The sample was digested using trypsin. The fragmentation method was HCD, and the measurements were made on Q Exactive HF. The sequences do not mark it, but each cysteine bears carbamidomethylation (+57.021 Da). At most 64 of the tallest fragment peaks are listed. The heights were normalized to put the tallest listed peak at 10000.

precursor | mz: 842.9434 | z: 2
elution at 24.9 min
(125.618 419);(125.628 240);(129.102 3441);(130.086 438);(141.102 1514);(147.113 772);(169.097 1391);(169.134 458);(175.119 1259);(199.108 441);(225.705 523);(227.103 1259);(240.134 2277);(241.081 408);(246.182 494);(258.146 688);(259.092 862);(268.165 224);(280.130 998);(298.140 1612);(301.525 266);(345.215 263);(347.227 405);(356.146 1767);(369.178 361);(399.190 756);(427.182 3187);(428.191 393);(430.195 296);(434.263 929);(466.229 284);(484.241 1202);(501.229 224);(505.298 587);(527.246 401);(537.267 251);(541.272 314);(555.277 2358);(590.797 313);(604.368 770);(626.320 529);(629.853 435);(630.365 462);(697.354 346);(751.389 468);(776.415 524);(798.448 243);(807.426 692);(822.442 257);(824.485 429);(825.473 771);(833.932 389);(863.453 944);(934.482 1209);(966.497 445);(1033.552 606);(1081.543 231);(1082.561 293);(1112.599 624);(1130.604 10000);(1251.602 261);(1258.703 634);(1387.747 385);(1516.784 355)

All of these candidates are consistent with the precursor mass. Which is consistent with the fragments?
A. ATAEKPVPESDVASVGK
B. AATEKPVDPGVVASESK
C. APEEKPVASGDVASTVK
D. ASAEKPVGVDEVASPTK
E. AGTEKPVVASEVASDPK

Candidate C: APEEKPVASGDVASTVK. Matched b and y ions by option: 2 for A, 4 for B, 24 for C, 3 for D and 2 for E.

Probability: 0.99
Fragment annotation: 147.11 y1 | 246.18 y2 | 347.23 y3 | 434.26 y4 | 505.30 y5 | 604.37 y6 | 776.42 y8 | 863.45 y9 | 934.48 y10 | 1033.55 y11 | 1130.60 y12 | 1258.70 y13 | 629.85 y13^2 | 1387.75 y14 | 1516.78 y15 | 807.43 y16^2 | 169.10 b2 | 298.14 b3 | 427.18 b4 | 555.28 b5 | 822.44 b8 | 966.50 b10 | 590.80 b12^2 | 626.32 b13^2 | 129.10 y1-H2O | 130.09 y1-NH3 | 1112.60 y12-H2O | 280.13 b3-H2O | 537.27 b5-H2O | 141.10 a2 | 399.19 a4 | 833.93 parent-H2O^2 | 199.11 int PE-CO | 227.10 int PE | 240.13 int EK-H2O | 241.08 int EE-H2O | 258.15 int EK | 259.09 int EE | 268.17 int PVA | 356.15 int PEE | 484.24 int PEEK | 527.25 int PVASGD